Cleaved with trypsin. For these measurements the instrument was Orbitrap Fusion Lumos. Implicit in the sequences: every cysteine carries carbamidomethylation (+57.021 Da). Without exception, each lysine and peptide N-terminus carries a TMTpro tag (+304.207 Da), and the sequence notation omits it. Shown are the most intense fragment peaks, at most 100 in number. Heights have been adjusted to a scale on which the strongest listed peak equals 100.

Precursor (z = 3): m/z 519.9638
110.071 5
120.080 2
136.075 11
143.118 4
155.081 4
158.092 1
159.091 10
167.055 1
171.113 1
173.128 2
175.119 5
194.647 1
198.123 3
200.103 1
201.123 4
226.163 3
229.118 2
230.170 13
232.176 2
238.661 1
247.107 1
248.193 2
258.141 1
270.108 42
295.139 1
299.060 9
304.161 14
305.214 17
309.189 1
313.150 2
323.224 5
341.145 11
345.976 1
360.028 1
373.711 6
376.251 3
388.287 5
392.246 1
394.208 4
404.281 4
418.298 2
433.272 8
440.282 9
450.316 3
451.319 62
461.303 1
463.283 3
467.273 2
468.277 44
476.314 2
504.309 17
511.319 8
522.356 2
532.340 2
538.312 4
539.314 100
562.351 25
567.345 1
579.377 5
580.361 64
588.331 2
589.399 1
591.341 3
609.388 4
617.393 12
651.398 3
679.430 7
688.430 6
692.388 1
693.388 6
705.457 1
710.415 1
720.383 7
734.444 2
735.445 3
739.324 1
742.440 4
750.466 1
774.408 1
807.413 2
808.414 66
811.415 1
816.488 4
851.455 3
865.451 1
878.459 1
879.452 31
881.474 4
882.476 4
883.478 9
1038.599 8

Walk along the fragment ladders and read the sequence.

The precursor at m/z 519.9638 with charge 3+ has a neutral mass of 1556.870 Da.

y series (read from the C-terminus; start 19.018, water plus a proton):
y1 451.319: +432.301 = K(+304.21)
y2 580.361: +129.042 = E
y3 679.430: +99.069 = V
y4 750.466: +71.036 = A
What is left from the last y ion to MH+: 807.41 = an unread stretch

b-ion ladder, read starting at the N-terminus, from a single proton (1.007):
b1 468.277: +467.270 = Y with the terminal +304.21
b2 539.314: +71.037 = A
b4 693.388: +154.074 = a gap, perhaps G + P
b5 808.414: +115.026 = D
b6 879.452: +71.038 = A
Step from the final b ion to the whole peptide (MH+ - H2O): 660.41 = an unread stretch

Result: YA<gap 154.074>DAVEK, incomplete where a mass is shown.

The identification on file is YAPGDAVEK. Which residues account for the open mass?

The gap of 154.074 is PG, calculated 154.074.
Peptide mass: 1556.870 Da (calculated).

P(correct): 99%
Matched peaks: Imm-Y = 136.075, AV-CO internal = 143.118, PG internal = 155.081, AV internal = 171.113, VE-CO internal = 201.123, y1++ = 226.163, VE internal = 229.118, PGD internal = 270.108, intact tag = 305.214, APGD internal = 341.145, a1 = 440.282, y1 = 451.319, b1 = 468.277, a2 = 511.319, b2 = 539.314, y2-H2O = 562.351, y2 = 580.361, y3 = 679.430, b4 = 693.388, y4 = 750.466, b5 = 808.414, a6 = 851.455, b6 = 879.452